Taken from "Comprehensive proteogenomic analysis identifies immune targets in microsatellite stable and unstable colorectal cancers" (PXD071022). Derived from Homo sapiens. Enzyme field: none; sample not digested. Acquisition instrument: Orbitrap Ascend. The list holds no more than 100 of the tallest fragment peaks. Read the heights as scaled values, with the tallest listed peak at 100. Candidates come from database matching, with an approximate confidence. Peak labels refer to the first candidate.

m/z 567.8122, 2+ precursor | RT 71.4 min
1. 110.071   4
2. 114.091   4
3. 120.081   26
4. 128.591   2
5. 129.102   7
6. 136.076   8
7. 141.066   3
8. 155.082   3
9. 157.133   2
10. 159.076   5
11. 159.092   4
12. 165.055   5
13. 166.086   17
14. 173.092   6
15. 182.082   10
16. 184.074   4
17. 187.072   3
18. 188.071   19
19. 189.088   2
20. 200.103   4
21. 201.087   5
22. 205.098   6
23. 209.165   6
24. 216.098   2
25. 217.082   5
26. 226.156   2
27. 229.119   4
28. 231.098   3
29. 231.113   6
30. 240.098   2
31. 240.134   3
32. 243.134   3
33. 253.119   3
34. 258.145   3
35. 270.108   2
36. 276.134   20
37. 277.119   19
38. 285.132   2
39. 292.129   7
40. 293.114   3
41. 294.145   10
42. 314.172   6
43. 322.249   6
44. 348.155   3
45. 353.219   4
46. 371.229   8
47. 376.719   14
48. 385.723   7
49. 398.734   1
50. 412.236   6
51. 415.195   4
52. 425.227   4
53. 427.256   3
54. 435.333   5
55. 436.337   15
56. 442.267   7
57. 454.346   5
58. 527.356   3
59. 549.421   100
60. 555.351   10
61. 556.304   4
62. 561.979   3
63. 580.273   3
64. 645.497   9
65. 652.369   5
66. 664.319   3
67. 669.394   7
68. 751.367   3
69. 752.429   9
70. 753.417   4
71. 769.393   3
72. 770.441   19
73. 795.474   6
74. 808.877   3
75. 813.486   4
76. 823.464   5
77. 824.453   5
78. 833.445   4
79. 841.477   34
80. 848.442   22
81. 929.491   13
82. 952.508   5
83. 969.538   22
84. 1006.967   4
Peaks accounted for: 166.086 is y1 +F | 294.145 is y2 +Q | 580.273 is y5 +NTA | 258.145 is b2 +KE | 371.229 is b3 +L | 442.267 is b4 +A | 555.351 is b5 +L | 669.394 is b6 +N | 770.441 is b7 +T | 385.723 is b7(2+) | 841.477 is b8 +A | 969.538 is b9 +Q | 276.134 is y2-H2O | 277.119 is y2-NH3 | 348.155 is y3-NH3 | 240.134 is b2-H2O | 353.219 is b3-H2O | 652.369 is b6-NH3 | 752.429 is b7-H2O | 753.417 is b7-NH3 | 376.719 is b7-H2O(2+) | 823.464 is b8-H2O | 824.453 is b8-NH3 | 412.236 is b8-H2O(2+) | 952.508 is b9-NH3 | 527.356 is a5 | 813.486 is a8 | 314.172 is internal ELA | 415.195 is internal NTAQ | 427.256 is internal ELAL | 120.081 is imm(F)
Candidate peptides:
1. KELALNTAQF	99%
Explained intensity: 44%; Cleavages seen: 8 of 9; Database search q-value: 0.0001; Source protein: Sorting nexin-1 (SNX1, Q13596); Protein positions: 338-347; Species: Homo sapiens